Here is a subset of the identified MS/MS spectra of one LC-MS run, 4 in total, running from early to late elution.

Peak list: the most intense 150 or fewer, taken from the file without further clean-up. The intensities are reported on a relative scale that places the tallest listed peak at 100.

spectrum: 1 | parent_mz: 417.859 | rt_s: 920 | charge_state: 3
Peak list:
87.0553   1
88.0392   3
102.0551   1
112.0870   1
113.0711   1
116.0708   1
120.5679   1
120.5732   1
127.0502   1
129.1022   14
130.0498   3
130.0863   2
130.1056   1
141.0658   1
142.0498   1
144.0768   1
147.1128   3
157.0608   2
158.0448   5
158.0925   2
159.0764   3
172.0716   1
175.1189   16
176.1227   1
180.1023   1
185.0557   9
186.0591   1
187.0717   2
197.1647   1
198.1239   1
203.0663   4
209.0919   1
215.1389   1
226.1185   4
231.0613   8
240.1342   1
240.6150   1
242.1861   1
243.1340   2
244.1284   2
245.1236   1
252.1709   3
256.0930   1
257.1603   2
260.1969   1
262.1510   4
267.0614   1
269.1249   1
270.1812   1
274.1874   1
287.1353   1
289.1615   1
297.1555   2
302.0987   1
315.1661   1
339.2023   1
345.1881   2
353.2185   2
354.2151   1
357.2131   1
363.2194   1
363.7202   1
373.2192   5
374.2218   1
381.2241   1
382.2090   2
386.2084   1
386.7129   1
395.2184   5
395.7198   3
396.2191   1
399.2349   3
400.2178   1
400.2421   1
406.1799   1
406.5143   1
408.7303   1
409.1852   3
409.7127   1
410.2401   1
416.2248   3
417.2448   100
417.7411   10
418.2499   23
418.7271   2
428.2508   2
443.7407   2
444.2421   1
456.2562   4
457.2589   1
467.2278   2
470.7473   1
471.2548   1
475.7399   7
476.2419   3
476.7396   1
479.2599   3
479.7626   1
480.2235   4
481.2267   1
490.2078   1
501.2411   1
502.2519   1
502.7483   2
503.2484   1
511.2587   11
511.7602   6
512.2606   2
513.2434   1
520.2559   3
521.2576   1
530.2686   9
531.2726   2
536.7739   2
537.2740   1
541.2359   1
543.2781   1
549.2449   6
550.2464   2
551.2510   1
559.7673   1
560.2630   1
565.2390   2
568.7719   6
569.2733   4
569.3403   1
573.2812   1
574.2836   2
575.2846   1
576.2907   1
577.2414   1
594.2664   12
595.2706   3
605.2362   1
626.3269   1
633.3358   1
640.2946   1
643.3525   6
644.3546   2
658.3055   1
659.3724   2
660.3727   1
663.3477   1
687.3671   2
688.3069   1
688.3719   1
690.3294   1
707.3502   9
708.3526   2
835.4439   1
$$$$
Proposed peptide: N(deam)DADKINAM(ox)SR
Est. probability: 0.99
Not ruled out: none
Explained peaks:
m/z 175.1189: y1
m/z 262.1510: y2
m/z 409.1852: y3
m/z 480.2235: y4
m/z 240.6150: y4^2
m/z 594.2664: y5
m/z 707.3502: y6
m/z 835.4439: y7
m/z 475.7399: y8^2
m/z 511.2587: y9^2
m/z 568.7719: y10^2
m/z 231.0613: b2
m/z 302.0987: b3
m/z 658.3055: b6
m/z 158.0925: y1-NH3
m/z 245.1236: y2-NH3
m/z 345.1881: y3-CH4SO
m/z 416.2248: y4-CH4SO
m/z 530.2686: y5-CH4SO
m/z 577.2414: y5-NH3
m/z 643.3525: y6-CH4SO
m/z 690.3294: y6-NH3
m/z 409.7127: y7-NH3^2
m/z 443.7407: y8-CH4SO^2
m/z 467.2278: y8-NH3^2
m/z 479.2599: y9-CH4SO^2
m/z 502.2519: y9-H2O^2
m/z 502.7483: y9-NH3^2
m/z 536.7739: y10-CH4SO^2
m/z 559.7673: y10-H2O^2
m/z 560.2630: y10-NH3^2
m/z 640.2946: b6-H2O
m/z 88.0392: a1
m/z 203.0663: a2
m/z 315.1661: int ADK
m/z 357.2131: int DKI
m/z 428.2508: int ADKI
m/z 471.2548: int DKIN
m/z 87.0553: imm N
m/z 112.0870: imm R-NH3
m/z 176.1227: y1+i
m/z 444.2421: y8-CH4SO^2+i
m/z 476.2419: y8^2+i
m/z 476.7396: y8^2+2i
m/z 479.7626: y9-CH4SO^2+i
m/z 481.2267: y4+i
m/z 503.2484: y9-NH3^2+i
m/z 511.7602: y9^2+i
m/z 512.2606: y9^2+2i
m/z 531.2726: y5-CH4SO+i
m/z 537.2740: y10-CH4SO^2+i
m/z 569.2733: y10^2+i
m/z 595.2706: y5+i
m/z 644.3546: y6-CH4SO+i
m/z 708.3526: y6+i

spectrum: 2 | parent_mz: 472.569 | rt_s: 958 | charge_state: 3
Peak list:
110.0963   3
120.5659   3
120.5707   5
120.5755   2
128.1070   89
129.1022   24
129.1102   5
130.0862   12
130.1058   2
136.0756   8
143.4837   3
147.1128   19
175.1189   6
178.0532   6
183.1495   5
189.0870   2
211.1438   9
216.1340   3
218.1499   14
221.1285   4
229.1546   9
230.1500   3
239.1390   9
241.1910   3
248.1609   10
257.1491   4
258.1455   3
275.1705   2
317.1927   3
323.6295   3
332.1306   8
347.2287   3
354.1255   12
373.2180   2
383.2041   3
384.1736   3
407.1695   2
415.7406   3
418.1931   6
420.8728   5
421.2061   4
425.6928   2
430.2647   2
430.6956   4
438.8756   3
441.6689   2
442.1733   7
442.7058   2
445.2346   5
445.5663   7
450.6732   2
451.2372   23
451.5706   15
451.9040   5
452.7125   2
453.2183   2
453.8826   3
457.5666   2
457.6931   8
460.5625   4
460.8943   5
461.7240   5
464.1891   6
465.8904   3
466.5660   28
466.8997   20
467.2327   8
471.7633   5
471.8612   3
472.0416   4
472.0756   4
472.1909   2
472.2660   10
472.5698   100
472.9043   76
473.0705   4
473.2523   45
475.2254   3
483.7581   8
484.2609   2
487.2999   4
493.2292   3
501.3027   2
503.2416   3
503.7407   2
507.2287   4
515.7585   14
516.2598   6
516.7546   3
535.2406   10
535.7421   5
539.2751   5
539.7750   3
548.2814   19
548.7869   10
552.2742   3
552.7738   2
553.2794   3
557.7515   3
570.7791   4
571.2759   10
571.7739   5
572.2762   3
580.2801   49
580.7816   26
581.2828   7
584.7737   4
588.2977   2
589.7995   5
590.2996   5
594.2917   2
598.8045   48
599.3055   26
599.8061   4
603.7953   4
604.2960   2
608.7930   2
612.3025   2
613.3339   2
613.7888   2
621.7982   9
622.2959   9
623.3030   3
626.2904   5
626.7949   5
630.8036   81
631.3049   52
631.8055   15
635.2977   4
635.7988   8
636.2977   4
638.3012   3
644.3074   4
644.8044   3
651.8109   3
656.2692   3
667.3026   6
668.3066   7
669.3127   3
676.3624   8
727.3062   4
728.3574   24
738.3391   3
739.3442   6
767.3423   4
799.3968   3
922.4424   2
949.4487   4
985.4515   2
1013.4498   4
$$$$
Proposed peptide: (ac)-LTENRHEM(ox)VTK
Est. probability: 0.85
Not ruled out: none
Explained peaks:
m/z 147.1128: y1
m/z 248.1609: y2
m/z 347.2287: y3
m/z 515.7585: y8^2
m/z 580.2801: y9^2
m/z 630.8036: y10^2
m/z 420.8728: y10^3
m/z 257.1491: b2
m/z 922.4424: b7
m/z 461.7240: b7^2
m/z 535.2406: b8^2
m/z 584.7737: b9^2
m/z 635.2977: b10^2
m/z 129.1022: y1-H2O
m/z 130.0862: y1-NH3
m/z 230.1500: y2-H2O
m/z 430.2647: y4-CH4SO
m/z 483.7581: y8-CH4SO^2
m/z 548.2814: y9-CH4SO^2
m/z 571.2759: y9-H2O^2
m/z 598.8045: y10-CH4SO^2
m/z 621.7982: y10-H2O^2
m/z 239.1390: b2-H2O
m/z 452.7125: b7-H2O^2
m/z 626.2904: b10-H2O^2
m/z 128.1070: a1
m/z 229.1546: a2
m/z 451.2372: precursor-CH4SO^3
m/z 466.5660: precursor-H2O^3
m/z 472.5698: precursor^3
m/z 129.1102: a1+i
m/z 130.1058: y1-H2O+i
m/z 421.2061: y10^3+i
m/z 451.5706: precursor-CH4SO^3+i
m/z 451.9040: precursor-CH4SO^3+2i
m/z 453.2183: b7-H2O^2+i
m/z 466.8997: precursor-H2O^3+i
m/z 467.2327: precursor-H2O^3+2i
m/z 472.9043: precursor^3+i
m/z 484.2609: y8-CH4SO^2+i
m/z 516.2598: y8^2+i
m/z 535.7421: b8^2+i
m/z 548.7869: y9-CH4SO^2+i
m/z 571.7739: y9-H2O^2+i
m/z 572.2762: y9-H2O^2+2i
m/z 580.7816: y9^2+i
m/z 581.2828: y9^2+2i
m/z 599.3055: y10-CH4SO^2+i
m/z 599.8061: y10-CH4SO^2+2i
m/z 622.2959: y10-H2O^2+i
m/z 626.7949: b10-H2O^2+i
m/z 631.3049: y10^2+i
m/z 631.8055: y10^2+2i

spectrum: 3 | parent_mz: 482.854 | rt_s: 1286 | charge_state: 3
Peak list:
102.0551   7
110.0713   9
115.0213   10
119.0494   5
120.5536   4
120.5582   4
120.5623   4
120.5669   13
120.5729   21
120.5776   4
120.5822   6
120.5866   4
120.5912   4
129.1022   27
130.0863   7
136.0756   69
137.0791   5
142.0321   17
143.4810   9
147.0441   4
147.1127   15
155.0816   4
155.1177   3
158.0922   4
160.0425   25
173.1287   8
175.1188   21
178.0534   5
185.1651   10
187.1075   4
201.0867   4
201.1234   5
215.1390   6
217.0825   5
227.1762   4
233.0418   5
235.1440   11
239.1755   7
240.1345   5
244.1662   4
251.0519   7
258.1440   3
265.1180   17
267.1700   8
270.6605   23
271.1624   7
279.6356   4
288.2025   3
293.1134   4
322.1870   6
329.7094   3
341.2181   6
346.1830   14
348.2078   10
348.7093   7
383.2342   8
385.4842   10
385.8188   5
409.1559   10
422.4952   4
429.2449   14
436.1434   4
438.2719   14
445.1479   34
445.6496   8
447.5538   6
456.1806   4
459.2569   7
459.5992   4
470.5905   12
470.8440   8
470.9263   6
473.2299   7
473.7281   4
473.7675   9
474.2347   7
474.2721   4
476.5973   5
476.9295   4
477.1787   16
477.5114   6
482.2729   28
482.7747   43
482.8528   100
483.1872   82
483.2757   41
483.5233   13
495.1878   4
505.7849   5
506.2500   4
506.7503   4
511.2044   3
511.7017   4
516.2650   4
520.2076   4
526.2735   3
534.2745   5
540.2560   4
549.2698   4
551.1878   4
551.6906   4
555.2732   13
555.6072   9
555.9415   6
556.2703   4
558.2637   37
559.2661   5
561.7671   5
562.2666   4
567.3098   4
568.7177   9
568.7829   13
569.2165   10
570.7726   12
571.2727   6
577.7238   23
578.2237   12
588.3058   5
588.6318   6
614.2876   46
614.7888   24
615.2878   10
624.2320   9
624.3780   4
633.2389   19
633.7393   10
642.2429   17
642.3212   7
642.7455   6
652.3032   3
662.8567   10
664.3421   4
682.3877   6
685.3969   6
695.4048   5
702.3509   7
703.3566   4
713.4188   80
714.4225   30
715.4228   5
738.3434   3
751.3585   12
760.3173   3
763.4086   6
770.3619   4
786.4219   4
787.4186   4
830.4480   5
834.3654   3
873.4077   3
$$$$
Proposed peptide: YEDQISDPDGNR plus a calcium ion in place of two protons (+37.947 Da), site not determined
Est. probability: 0.90
Not ruled out: none
Explained peaks:
m/z 175.1188: y1
m/z 346.1830: y3
m/z 558.2637: y5
m/z 279.6356: y5^2
m/z 456.1806: y8^2
m/z 520.2076: y9^2
m/z 577.7238: y10^2
m/z 385.4842: y10^3
m/z 642.2429: y11^2
m/z 293.1134: b2
m/z 158.0922: y1-NH3
m/z 540.2560: y5-H2O
m/z 511.2044: y9-H2O^2
m/z 511.7017: y9-NH3^2
m/z 568.7177: y10-H2O^2
m/z 633.2389: y11-H2O^2
m/z 265.1180: a2
m/z 477.1787: precursor-NH3^3
m/z 482.8528: precursor^3
m/z 102.0551: imm E
m/z 136.0756: imm Y
m/z 137.0791: imm Y+i
m/z 385.8188: y10^3+i
m/z 477.5114: precursor-NH3^3+i
m/z 483.1872: precursor^3+i
m/z 483.5233: precursor^3+2i
m/z 559.2661: y5+i
m/z 569.2165: y10-H2O^2+i
m/z 578.2237: y10^2+i
m/z 633.7393: y11-H2O^2+i
m/z 642.7455: y11^2+i

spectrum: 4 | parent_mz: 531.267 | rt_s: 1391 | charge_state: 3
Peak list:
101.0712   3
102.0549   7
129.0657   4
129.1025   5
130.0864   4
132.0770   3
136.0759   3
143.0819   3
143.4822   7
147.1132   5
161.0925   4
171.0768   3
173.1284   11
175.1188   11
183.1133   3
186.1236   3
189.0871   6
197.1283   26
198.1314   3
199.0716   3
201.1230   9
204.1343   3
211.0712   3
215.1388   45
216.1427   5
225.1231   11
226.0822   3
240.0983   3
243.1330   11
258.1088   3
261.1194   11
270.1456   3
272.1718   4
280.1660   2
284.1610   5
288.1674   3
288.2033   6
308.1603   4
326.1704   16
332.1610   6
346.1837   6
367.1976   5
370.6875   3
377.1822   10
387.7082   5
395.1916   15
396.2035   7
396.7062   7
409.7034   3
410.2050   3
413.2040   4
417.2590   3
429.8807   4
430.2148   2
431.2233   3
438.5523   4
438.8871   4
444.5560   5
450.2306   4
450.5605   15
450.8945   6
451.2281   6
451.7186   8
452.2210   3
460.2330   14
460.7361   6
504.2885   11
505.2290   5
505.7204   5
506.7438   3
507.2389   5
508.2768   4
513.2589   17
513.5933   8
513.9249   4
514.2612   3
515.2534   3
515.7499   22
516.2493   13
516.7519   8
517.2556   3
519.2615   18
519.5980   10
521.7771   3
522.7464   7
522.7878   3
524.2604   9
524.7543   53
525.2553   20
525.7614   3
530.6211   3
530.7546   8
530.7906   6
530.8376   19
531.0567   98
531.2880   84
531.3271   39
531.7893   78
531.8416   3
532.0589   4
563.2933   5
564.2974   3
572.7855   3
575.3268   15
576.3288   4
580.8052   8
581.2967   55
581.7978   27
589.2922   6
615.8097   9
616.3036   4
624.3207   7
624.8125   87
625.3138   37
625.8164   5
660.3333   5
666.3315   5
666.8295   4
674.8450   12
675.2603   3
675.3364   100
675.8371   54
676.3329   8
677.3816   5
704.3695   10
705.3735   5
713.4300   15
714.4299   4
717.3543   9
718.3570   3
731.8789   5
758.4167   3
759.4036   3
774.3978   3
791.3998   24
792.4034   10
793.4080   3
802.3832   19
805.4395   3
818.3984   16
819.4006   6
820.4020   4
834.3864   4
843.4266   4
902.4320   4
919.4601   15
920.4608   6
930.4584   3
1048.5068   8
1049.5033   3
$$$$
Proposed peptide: ELTSLQ(deam)QSEASNRK
Est. probability: 0.99
Not ruled out: none
Explained peaks:
m/z 147.1132: y1
m/z 417.2590: y3
m/z 504.2885: y4
m/z 575.3268: y5
m/z 288.1674: y5^2
m/z 704.3695: y6
m/z 791.3998: y7
m/z 396.2035: y7^2
m/z 919.4601: y8
m/z 460.2330: y8^2
m/z 1048.5068: y9
m/z 524.7543: y9^2
m/z 581.2967: y10^2
m/z 624.8125: y11^2
m/z 675.3364: y12^2
m/z 450.5605: y12^3
m/z 731.8789: y13^2
m/z 243.1330: b2
m/z 129.1025: y1-H2O
m/z 130.0864: y1-NH3
m/z 902.4320: y8-NH3
m/z 451.2281: y8-H2O^2
m/z 451.7186: y8-NH3^2
m/z 515.7499: y9-H2O^2
m/z 572.7855: y10-NH3^2
m/z 615.8097: y11-H2O^2
m/z 616.3036: y11-NH3^2
m/z 666.3315: y12-H2O^2
m/z 225.1231: b2-H2O
m/z 326.1704: b3-H2O
m/z 413.2040: b4-H2O
m/z 102.0549: a1
m/z 215.1388: a2
m/z 161.0925: int TS-CO
m/z 171.0768: int TS-H2O
m/z 173.1284: int SL-CO
m/z 183.1133: int SL-H2O
m/z 189.0871: int TS
m/z 201.1230: int SL
m/z 258.1088: int Q(deam)Q
m/z 101.0712: imm Q
m/z 216.1427: a2+i
m/z 396.7062: y7^2+i
m/z 450.8945: y12^3+i
m/z 452.2210: y8-NH3^2+i
m/z 460.7361: y8^2+i
m/z 516.2493: y9-H2O^2+i
m/z 516.7519: y9-H2O^2+2i
m/z 517.2556: y9-H2O^2+3i
m/z 525.2553: y9^2+i
m/z 525.7614: y9^2+2i
m/z 576.3288: y5+i
m/z 581.7978: y10^2+i
m/z 625.3138: y11^2+i
m/z 625.8164: y11^2+2i
m/z 666.8295: y12-H2O^2+i
m/z 675.8371: y12^2+i
m/z 676.3329: y12^2+2i
m/z 705.3735: y6+i
m/z 792.4034: y7+i
m/z 793.4080: y7+2i
m/z 920.4608: y8+i
m/z 1049.5033: y9+i

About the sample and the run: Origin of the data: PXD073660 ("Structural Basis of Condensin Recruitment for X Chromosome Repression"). Sample: Caenorhabditis elegans. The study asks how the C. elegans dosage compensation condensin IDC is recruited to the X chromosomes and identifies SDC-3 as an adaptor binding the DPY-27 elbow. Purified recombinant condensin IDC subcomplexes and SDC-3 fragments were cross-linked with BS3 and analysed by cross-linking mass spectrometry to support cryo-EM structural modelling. Recorded for this sample: treatment: BS3 cross-linking; dose: 0.5 mM BS3; extract: in-gel trypsin digest of cross-linked bands. Digested with trypsin. The spectra were recorded on Orbitrap Ascend.